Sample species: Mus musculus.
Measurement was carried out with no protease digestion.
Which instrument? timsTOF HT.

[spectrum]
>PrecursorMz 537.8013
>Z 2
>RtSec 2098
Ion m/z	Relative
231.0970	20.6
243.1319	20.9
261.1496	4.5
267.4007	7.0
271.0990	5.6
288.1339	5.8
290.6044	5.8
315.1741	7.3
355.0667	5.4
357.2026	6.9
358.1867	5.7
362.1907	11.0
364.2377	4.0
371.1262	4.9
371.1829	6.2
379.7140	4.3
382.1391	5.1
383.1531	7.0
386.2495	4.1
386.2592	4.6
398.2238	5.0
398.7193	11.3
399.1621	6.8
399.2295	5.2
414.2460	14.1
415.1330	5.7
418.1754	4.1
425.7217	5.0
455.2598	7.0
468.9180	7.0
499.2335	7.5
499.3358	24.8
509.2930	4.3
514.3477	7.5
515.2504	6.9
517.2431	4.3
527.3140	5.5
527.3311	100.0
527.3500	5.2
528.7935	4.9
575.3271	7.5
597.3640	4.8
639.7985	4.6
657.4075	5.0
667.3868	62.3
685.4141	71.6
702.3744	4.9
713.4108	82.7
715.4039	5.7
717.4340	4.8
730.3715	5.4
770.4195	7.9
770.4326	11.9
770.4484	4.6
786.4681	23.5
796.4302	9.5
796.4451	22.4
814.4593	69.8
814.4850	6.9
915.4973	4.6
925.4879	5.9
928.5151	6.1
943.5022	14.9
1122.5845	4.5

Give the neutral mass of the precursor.
The m/z less the proton mass (1.00728), all multiplied by 2, is 1073.588 Da.

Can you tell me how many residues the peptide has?
Residues: 9.

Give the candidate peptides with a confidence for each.
1. RGTVLWTEL (very strong, 99%)

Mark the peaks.
231.0970 [int TE] | 243.1319 [y2-H2O] | 288.1339 [int WT] | 315.1741 [b3] | 362.1907 [y3] | 386.2495 [a4] | 414.2460 [b4] | 499.3358 [a5] | 527.3311 [b5] | 528.7935 [prec-H2O²⁺] | 685.4141 [a6] | 713.4108 [b6] | 786.4681 [a7] | 796.4451 [b7-H2O] | 814.4593 [b7] | 925.4879 [b8-H2O] | 943.5022 [b8]

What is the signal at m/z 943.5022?
m/z 943.5022 is b8: the first 8 residues (RGTVLWTE), charge 1+.

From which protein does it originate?
tRNA (guanosine(18)-2'-O)-methyltransferase TARBP1 (Tarbp1, E9Q368), residues 527 to 535.

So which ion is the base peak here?
The ion b5 accounts for m/z 527.3311: the first 5 residues (RGTVL), charge 1+.